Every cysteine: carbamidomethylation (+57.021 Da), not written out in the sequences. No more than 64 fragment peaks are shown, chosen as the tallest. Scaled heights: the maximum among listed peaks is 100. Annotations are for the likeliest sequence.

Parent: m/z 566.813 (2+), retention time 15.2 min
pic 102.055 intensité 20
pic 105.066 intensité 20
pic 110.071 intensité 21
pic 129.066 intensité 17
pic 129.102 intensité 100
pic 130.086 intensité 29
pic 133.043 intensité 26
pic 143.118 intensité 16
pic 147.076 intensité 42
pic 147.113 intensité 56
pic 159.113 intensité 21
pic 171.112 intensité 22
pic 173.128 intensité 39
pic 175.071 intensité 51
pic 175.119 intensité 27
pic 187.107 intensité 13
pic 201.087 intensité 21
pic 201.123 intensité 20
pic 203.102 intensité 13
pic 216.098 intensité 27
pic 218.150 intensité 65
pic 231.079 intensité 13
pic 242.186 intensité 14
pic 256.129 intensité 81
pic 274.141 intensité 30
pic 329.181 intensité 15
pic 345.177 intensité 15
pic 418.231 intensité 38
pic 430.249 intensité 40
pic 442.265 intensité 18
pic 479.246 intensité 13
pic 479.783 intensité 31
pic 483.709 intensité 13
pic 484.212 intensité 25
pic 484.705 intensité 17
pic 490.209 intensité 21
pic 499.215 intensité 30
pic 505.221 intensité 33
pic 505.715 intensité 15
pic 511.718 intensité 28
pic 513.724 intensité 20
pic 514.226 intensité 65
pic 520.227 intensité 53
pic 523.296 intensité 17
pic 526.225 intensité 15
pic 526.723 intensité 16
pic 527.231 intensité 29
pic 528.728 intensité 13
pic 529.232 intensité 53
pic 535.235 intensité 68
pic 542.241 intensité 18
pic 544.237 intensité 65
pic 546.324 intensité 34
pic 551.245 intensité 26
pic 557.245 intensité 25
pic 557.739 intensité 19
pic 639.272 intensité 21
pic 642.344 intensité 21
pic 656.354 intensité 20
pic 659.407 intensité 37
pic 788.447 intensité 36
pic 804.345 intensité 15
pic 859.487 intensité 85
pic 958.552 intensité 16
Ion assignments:
102.06  imm E
129.10  y1-H2O+
130.09  y1-NH3+
147.08  a2+
147.11  y1+
175.07  b2+
201.12  y2-NH3+
218.15  y2+
256.13  b3-H2O+
274.14  b3+
329.18  y3-H2O+
345.18  b4+
418.23  y4+
430.25  y8++
442.27  internal-AELK
479.78  y9++
523.30  y10++
546.32  y5+
659.41  y6+
788.45  y7+
859.49  y8+
958.55  y9+
Candidates, best first: {"SSVAELKAEAK": 0.99}
Theoretical neutral mass: 1131.6136 Da
Bonds covered: 9 of 10
Protein match: Apolipoprotein B-100 (LOC106571178, A0A1S3M854)
Location: 2501-2511
Protein's organism: Salmo salar

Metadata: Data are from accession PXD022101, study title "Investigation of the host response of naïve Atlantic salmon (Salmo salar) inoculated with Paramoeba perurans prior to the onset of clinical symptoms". Biological source: Salmo salar. Sample details: material: blood serum. The digest was prepared with trypsin. Instrument used: Q Exactive. Fragmentation used: HCD.